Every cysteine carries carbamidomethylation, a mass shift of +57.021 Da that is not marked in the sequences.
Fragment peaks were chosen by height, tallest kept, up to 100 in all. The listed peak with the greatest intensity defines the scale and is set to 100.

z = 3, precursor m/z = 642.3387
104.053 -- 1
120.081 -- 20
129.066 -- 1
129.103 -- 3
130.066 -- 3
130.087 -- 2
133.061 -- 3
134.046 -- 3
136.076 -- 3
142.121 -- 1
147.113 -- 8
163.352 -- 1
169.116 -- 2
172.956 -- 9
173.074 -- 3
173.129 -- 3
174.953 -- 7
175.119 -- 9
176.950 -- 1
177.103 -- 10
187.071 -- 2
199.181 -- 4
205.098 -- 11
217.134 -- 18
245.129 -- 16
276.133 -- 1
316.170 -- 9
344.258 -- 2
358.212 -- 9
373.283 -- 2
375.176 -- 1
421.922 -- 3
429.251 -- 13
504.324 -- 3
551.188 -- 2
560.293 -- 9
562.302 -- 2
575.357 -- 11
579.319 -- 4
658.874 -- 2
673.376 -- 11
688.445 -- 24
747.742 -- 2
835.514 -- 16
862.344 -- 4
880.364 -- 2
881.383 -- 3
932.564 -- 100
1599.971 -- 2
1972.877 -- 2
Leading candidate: GFASQGMGGSIPFIAMLLK (high, 99%)
Formula: C88H141N21O23S2; Explained intensity: 79%; Backbone bonds with an ion: 10 of 18; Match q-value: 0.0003; From protein: Peptidase M20/M25/M40, putative (Tb06.28F21.350, Q581E8); Residues: 402-420; Observed mass: 1923.994 Da; Order not fixed by the main ion series: G1-F2, S4-S10
Matched peaks:
932.564	y8
688.445	y6
120.081	imm. F
217.134	internal PF-CO
835.514	y7
245.129	internal PF
429.251	internal PFIA
575.357	y5
205.098	b2
673.376	internal PFIAML
177.103	a2
358.212	internal IPF
560.293	internal PFIAM
316.170	internal IAM
147.113	y1
862.344	b10-H2O
129.103	y1-H2O
504.324	y4
880.364	b10
373.283	y3
130.087	y1-NH3
276.133	b3
104.053	imm. M

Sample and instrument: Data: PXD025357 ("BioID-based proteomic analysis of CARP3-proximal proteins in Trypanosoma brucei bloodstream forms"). The material is from Trypanosoma brucei. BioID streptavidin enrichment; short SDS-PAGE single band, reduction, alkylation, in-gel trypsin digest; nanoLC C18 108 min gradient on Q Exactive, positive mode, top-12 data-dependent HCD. Sample details: material: cells; time: bloodstream form. The protease here was trypsin. The peptides were measured on Q Exactive. The software merged each recognised isotope cluster into one peak at charge 1.